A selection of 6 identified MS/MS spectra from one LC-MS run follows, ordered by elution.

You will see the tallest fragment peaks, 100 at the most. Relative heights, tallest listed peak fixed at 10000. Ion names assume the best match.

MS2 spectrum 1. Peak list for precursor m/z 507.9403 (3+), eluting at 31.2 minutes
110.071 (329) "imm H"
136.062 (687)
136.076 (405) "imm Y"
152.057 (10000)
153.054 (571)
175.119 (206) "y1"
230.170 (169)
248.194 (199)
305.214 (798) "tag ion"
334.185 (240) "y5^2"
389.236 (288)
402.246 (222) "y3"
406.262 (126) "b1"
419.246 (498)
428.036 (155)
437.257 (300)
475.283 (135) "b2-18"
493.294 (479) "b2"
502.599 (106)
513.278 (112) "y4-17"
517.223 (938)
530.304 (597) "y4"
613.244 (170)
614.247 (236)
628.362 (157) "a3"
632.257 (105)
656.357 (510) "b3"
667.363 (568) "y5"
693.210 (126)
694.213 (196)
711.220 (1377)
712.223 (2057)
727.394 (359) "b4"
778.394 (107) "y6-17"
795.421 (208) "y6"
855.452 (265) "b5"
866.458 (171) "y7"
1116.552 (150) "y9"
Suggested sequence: [TMTpro]-TSYAQHQQVR - near certain
Calculated monoisotopic mass: 1520.8020 Da
Precursor mass error: -1.9 ppm
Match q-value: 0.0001

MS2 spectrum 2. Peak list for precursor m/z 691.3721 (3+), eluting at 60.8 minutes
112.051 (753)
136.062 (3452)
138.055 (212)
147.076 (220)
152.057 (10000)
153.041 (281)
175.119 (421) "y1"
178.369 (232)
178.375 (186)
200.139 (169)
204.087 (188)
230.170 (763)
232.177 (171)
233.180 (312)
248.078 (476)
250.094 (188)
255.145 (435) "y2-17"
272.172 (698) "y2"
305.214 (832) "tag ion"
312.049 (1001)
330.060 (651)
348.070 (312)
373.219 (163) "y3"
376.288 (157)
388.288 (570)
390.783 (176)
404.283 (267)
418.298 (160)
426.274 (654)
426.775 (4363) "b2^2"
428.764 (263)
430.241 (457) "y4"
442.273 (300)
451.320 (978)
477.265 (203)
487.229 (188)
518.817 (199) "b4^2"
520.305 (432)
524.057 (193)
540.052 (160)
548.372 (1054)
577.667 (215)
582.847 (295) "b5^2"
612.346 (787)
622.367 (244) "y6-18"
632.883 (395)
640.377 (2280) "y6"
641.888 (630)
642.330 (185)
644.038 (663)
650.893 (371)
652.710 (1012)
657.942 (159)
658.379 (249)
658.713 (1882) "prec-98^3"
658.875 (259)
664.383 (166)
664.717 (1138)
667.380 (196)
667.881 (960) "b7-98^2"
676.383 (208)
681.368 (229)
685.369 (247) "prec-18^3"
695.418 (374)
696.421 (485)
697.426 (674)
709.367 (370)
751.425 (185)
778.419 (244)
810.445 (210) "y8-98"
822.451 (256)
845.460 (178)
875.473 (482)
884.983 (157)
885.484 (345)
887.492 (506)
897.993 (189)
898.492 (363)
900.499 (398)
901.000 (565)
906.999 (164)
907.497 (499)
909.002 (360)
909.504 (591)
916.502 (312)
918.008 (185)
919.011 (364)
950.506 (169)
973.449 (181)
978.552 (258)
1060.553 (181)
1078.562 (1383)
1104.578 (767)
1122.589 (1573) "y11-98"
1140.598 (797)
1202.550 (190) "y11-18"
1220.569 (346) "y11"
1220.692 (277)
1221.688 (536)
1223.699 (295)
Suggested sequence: [TMTpro]-K[TMTpro]DPSQTS[Phospho]PLGTPR - very likely or [TMTpro]-K[TMTpro]DPSQT[Phospho]SPLGTPR - long shot
The doubt is over which residue is modified.
Calculated monoisotopic mass: 2071.0960 Da
Precursor mass error: -0.7 ppm

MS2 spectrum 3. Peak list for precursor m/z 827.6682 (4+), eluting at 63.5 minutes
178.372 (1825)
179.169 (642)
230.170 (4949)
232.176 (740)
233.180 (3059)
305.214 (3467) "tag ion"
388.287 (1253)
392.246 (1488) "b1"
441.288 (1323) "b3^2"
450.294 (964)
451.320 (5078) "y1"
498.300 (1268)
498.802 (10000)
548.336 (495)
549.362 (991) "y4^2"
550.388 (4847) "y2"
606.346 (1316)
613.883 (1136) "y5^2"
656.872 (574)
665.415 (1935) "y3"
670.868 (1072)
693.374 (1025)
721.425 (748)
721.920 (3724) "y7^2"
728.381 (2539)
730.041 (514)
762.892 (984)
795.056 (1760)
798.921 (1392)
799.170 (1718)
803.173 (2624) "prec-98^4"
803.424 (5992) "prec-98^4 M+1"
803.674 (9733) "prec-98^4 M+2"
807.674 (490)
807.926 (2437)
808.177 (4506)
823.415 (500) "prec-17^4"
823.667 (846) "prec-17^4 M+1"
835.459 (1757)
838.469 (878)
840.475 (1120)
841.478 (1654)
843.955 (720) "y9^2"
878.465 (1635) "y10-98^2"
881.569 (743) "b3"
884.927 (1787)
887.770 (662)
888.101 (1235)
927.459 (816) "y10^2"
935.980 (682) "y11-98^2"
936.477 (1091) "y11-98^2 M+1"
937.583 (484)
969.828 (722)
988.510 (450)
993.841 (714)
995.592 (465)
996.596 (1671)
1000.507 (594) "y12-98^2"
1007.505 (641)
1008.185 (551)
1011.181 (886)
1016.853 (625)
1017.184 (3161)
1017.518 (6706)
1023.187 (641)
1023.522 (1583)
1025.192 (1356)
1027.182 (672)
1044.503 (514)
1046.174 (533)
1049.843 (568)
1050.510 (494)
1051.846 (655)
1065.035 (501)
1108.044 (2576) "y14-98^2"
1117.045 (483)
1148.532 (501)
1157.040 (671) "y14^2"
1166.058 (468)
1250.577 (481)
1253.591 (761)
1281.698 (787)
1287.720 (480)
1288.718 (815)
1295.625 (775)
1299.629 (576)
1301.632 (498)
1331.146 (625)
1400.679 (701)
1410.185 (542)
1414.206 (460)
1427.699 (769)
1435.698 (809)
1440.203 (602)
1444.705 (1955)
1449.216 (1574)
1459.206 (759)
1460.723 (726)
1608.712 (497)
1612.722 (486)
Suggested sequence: [TMTpro]-SGK[TMTpro]NSQEDS[Phospho]EDSEEK[TMTpro]DVK[TMTpro] - near certain
Calculated monoisotopic mass: 3306.6611 Da
Precursor mass error: -5.2 ppm
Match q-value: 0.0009

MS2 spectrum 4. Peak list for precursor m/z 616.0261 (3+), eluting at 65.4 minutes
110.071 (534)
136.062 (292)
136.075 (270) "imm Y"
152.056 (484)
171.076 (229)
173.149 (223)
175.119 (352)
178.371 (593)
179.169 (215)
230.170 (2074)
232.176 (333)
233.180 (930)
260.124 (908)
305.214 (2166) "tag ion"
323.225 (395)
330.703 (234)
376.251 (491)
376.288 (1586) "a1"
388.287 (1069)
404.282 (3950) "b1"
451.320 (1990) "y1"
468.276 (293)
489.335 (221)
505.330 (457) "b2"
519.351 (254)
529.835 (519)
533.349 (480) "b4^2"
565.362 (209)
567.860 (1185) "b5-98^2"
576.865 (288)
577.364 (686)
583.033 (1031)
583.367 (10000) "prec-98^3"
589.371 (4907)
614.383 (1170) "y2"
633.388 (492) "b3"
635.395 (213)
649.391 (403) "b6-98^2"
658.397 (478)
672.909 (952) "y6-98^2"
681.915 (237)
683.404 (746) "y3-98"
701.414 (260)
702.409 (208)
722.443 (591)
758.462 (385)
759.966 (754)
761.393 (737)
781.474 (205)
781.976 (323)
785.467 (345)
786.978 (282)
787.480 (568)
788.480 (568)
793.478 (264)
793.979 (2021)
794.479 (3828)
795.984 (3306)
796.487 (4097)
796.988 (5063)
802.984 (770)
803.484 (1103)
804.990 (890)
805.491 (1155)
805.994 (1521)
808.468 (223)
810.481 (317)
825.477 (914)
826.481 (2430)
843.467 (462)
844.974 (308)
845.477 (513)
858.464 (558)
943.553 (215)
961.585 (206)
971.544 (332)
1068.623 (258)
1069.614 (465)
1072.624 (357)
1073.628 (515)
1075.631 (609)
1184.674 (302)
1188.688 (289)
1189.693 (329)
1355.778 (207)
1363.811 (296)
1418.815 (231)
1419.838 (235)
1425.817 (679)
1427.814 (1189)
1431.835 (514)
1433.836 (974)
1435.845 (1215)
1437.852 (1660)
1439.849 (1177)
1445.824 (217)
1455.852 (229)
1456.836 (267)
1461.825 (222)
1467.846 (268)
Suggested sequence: [TMTpro]-VTQK[TMTpro]S[Phospho]YK[TMTpro] - near certain
Calculated monoisotopic mass: 1845.0583 Da
Precursor mass error: -1.0 ppm

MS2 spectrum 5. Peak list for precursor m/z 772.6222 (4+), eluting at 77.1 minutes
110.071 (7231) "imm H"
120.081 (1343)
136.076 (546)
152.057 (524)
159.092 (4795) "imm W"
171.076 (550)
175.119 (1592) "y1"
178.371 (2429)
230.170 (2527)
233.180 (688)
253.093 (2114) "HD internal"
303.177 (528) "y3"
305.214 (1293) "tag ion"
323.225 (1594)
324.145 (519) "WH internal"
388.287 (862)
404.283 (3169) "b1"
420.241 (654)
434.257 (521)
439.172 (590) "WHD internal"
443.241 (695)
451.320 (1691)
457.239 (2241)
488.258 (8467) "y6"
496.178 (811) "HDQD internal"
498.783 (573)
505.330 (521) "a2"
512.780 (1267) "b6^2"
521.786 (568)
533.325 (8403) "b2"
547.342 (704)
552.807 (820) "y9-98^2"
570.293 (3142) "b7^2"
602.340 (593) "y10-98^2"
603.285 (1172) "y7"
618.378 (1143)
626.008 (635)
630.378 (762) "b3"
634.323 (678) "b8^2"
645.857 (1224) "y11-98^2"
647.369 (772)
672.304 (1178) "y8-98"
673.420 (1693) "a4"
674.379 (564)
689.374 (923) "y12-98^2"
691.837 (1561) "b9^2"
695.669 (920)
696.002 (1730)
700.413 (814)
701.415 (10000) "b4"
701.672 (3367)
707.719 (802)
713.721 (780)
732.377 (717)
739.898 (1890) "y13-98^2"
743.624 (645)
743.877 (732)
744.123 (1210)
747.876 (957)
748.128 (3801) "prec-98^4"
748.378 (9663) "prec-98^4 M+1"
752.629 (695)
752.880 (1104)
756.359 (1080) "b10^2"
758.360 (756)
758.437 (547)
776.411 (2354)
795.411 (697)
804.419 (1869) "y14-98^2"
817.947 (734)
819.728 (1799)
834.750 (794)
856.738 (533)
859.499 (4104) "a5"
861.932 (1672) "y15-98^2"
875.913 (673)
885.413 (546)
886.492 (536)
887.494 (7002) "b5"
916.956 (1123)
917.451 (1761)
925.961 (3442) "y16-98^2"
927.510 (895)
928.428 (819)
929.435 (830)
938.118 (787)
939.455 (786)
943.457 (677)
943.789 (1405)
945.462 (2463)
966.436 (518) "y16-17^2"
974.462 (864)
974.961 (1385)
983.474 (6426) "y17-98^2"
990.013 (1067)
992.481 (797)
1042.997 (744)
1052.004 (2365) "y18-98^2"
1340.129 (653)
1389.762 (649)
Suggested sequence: [TMTpro]-VEPAWHDQDETSSVK[TMTpro]S[Phospho]DGAGGAR - near certain
Calculated monoisotopic mass: 3086.4592 Da
Precursor mass error: +0.2 ppm
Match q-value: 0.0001

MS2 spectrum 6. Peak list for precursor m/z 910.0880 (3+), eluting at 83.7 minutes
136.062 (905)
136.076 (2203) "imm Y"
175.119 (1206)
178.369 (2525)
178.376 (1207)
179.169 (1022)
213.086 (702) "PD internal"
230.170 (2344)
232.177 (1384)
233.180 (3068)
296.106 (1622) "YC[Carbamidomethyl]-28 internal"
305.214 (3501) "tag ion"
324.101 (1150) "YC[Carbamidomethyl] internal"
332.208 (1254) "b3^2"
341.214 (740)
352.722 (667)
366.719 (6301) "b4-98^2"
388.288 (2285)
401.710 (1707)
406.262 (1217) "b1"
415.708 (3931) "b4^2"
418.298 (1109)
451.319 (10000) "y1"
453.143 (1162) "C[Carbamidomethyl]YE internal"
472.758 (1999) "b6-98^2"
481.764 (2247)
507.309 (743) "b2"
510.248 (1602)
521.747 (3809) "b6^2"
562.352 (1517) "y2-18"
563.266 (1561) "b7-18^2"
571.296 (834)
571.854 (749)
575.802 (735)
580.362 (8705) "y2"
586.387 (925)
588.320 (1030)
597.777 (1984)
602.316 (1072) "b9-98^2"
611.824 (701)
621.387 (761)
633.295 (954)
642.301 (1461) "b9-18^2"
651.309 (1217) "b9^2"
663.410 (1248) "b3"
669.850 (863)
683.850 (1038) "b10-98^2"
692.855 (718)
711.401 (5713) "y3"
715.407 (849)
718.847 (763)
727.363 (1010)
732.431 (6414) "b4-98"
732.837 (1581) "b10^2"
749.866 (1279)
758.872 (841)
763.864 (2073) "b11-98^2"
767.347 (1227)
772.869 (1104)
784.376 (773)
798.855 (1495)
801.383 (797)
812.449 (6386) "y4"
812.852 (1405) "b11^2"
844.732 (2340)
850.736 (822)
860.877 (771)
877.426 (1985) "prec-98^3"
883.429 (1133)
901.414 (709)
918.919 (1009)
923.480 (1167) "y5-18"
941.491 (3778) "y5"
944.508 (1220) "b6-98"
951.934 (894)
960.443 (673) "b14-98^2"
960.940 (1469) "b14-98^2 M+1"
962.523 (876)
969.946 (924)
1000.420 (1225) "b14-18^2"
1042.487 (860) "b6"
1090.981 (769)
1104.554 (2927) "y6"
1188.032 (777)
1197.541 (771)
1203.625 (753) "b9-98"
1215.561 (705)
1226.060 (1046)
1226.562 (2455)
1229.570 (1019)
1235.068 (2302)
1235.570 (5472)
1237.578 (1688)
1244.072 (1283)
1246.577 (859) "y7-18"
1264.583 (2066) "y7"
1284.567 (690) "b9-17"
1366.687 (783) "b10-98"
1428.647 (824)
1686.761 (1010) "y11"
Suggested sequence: [TMTpro]-TTRS[Phospho]PDTSAYC[Carbamidomethyl]YETMEK[TMTpro] - near certain
Calculated monoisotopic mass: 2727.2418 Da
Precursor mass error: +0.1 ppm
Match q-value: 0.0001

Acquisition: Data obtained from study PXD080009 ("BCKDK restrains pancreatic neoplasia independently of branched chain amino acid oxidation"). Origin (species): Mus musculus. Sample conditions: material: pancreas tissue; extract: phosphopeptide enrichment (Fe-NTA). The protein sample was treated with trypsin for digestion. The instrument in this experiment was Orbitrap Fusion Lumos; ions were fragmented by HCD.